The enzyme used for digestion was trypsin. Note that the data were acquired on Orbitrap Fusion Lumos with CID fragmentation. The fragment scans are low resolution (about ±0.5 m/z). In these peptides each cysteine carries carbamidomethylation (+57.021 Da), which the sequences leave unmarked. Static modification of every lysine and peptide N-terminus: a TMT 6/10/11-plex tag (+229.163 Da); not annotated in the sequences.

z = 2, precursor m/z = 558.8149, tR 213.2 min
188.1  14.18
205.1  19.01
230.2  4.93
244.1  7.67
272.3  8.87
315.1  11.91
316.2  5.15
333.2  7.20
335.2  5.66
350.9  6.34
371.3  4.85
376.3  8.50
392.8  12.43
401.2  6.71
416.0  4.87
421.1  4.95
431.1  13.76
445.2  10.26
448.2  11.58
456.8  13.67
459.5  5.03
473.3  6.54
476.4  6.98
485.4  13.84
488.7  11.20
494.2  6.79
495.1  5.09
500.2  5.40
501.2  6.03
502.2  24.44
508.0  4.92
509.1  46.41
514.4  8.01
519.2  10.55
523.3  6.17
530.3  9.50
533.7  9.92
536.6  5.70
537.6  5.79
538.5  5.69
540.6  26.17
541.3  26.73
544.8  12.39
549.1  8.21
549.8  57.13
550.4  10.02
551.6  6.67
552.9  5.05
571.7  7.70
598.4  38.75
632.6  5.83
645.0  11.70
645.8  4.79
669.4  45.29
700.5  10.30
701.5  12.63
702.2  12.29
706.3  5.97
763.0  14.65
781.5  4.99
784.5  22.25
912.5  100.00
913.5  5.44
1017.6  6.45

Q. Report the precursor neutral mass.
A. The expression (m/z − 1.00728) × 2 evaluates to 1115.615 Da.

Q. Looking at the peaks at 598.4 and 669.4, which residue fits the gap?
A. A gap of 71.0 fits alanine (A), residue mass 71.0.

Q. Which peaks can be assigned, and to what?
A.
mz,ion
205.1,y1
333.2,y2
448.2,y3
519.2,y4
485.4,b3
598.4,b4
669.4,b5
784.5,b6
912.5,b7
315.1,y2-H2O
431.1,y3-NH3
501.2,y4-H2O
502.2,y4-NH3
549.8,parent-H2O++
913.5,b7 isotope

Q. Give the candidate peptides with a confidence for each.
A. LAALADQW
Assignment confidence: confident, 99%
Alternative assignments: nothing close

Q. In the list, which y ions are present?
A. y1, y2, y3 and y4.